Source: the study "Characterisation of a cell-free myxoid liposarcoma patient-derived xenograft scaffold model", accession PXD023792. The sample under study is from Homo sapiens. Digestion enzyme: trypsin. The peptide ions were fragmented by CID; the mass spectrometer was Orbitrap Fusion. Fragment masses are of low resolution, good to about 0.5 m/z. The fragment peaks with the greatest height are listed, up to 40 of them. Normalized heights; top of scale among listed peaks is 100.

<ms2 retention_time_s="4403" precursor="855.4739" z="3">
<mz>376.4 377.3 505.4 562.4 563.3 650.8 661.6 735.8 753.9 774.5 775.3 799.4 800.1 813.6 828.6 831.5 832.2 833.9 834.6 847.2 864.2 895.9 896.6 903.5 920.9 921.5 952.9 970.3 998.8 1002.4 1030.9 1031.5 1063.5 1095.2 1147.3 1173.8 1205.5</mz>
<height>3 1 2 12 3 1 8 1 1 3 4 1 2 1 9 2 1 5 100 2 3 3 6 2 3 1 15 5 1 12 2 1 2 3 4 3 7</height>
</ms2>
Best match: [TMT6plex]-FGM[Oxidation]K[TMT6plex]PYTSFQELVGEK[TMT6plex] 0.99
Elemental formula: C110[13C]12H189N22[15N]3O32S
Mass error: +1.3 ppm
Bonds covered: 5 of 15
Protein match: Prostaglandin G/H synthase 1 (PTGS1, P23219)
Location: 469-484
Precursor neutral mass: 2563.400 Da
Ion assignments:
| m/z | ion |
|---|---|
| 376.4 | y1 |
| 562.4 | y3 |
| 661.6 | y4 |
| 774.5 | y5 |
| 831.5 | b10++ |
| 895.9 | b11++ |
| 952.9 | b12++ |
| 1002.4 | b13++ |